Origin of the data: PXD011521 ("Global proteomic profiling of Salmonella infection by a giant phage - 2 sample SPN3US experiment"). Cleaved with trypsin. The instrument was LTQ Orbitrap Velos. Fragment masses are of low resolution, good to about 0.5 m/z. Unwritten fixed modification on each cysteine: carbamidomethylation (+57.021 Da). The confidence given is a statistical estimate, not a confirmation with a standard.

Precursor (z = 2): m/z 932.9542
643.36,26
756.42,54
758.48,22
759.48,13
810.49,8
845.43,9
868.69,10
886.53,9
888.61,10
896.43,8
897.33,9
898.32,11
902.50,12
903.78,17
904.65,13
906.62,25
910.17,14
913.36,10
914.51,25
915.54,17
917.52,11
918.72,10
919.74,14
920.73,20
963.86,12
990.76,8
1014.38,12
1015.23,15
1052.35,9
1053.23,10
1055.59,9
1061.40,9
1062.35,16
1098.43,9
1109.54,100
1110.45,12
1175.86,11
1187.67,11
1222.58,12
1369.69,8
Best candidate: [-17.0265]-QPSSLFIPMAWQSFSR
Conf.: 0.90
Next best: none in contention
Modified residues: cyclisation to pyroglutamate on the N-terminus
Molecular formula: C87H125N21O23S
Calculated monoisotopic mass: 1863.8978 Da
Precursor mass error: -2.1 ppm
Precursor neutral mass: 1863.894 Da
Residues whose order the peaks leave open: Q1-F6, P8-A10, W11-R16
Ion assignments: 810.49 is y6, 1109.54 is y9, 1222.58 is y10, 643.36 is b6, 756.42 is b7, 1055.59 is b10, 1110.45 is y9 isotope